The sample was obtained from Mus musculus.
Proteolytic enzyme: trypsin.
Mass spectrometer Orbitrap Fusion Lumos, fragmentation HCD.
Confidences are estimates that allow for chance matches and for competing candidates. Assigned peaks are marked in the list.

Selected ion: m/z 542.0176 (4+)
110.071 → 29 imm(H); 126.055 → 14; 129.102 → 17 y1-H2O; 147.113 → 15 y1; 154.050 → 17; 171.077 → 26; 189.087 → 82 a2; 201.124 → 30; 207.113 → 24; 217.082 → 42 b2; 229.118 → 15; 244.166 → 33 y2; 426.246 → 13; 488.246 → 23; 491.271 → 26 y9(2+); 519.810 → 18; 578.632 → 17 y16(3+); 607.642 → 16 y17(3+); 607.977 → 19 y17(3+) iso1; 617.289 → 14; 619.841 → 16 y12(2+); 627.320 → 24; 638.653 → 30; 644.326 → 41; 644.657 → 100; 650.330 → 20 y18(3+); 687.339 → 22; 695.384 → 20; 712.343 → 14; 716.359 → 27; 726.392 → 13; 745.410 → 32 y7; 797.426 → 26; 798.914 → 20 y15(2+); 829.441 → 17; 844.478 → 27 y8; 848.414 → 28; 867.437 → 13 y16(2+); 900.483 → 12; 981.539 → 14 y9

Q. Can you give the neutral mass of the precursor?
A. M = (m/z − 1.00728) × 4 = 2164.041 Da.

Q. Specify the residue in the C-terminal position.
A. K, that is, lysine.

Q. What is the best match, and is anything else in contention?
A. SEQSHTEQSGIHVDLVSSPK, probability 99%